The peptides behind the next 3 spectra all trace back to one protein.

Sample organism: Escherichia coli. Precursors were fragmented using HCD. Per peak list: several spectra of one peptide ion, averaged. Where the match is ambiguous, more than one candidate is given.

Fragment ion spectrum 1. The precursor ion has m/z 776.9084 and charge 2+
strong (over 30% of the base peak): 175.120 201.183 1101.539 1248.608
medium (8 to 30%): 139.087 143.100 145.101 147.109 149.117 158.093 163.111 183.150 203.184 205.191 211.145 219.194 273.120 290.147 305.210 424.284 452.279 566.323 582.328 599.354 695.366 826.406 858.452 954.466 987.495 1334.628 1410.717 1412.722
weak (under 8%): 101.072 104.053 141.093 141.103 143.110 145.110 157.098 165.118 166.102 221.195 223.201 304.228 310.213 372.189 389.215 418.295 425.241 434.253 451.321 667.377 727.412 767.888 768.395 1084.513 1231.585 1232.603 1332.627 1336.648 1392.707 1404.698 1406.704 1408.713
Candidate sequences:
#1 [iTRAQ8plex]-FNEMQPIVDR (firm)
Fragment matches: y1 +R = 175.120, y2 +D = 290.147, y3 +V = 389.215, y5 +PI = 599.354, y6 +Q = 727.412, y7 +M = 858.452, y8 +E = 987.495, y9 +N = 1101.539, b1 +[iTRAQ8plex]-F = 452.279, b2 +N = 566.323, b3 +E = 695.366, b4 +M = 826.406, b5 +Q = 954.466, y1-NH3 = 158.093, y2-NH3 = 273.120, y3-NH3 = 372.189, y5-NH3 = 582.328, y9-NH3 = 1084.513, a1 = 424.284, a3 = 667.377, precursor-NH3++ = 768.395, internal PI-CO = 183.150, internal PI = 211.145, internal PIV = 310.213, internal PIVD = 425.241, immonium Q = 101.072, immonium M = 104.053, cleaved tag = 305.210

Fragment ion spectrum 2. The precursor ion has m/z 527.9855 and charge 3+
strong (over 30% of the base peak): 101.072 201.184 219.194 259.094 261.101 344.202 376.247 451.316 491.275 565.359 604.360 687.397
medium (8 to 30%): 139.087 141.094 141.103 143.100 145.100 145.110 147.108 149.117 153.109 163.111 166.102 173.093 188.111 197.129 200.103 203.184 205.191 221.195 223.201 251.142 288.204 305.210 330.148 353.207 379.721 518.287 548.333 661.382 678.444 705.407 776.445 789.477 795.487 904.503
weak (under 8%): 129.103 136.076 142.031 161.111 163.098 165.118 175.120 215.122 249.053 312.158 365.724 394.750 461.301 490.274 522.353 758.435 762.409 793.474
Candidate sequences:
#1 [iTRAQ8plex]-AN[Deamidated]LTAQINK[iTRAQ8plex] (firm)
Fragment matches: y1 +K[iTRAQ8plex] = 451.316, y2 +N = 565.359, y3 +I = 678.444, b1 +[iTRAQ8plex]-A = 376.247, b2 +N[Deamidated] = 491.275, b3 +L = 604.360, b4 +T = 705.407, b5 +A = 776.445, b6 +Q = 904.503, y2-NH3 = 548.333, y4-NH3 = 789.477, b4-H2O = 687.397, b5-H2O = 758.435, immonium Q = 101.072, cleaved tag = 305.210

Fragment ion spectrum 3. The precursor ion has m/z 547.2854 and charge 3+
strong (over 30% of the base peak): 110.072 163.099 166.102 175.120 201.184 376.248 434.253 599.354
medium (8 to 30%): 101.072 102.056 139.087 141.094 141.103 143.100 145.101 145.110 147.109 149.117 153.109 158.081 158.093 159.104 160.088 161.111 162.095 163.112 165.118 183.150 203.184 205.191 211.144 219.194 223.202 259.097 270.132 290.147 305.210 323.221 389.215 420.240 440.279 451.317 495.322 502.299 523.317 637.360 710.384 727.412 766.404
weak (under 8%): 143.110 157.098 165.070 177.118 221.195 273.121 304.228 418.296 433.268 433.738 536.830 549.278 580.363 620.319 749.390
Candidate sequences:
#1 [iTRAQ8plex]-AFNEM[Oxidation]QPIVDR (firm)
Fragment matches: y1 +R = 175.120, y2 +D = 290.147, y3 +V = 389.215, y4 +I = 502.299, y5 +P = 599.354, y6 +Q = 727.412, b1 +[iTRAQ8plex]-A = 376.248, b2 +F = 523.317, b3 +N = 637.360, b4 +E = 766.404, y1-NH3 = 158.093, y2-NH3 = 273.121, y6-NH3 = 710.384, a2 = 495.322, immonium Q = 101.072, immonium E = 102.056, cleaved tag = 305.210

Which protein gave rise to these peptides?
Small ribosomal subunit protein bS20 (rpsT, P0A7U7).

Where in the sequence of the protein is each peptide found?
AFNEMQPIVDR (50-60), FNEMQPIVDR (51-60), ANLTAQINK (77-85).

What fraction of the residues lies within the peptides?
Covered residues: 20/87 (23%).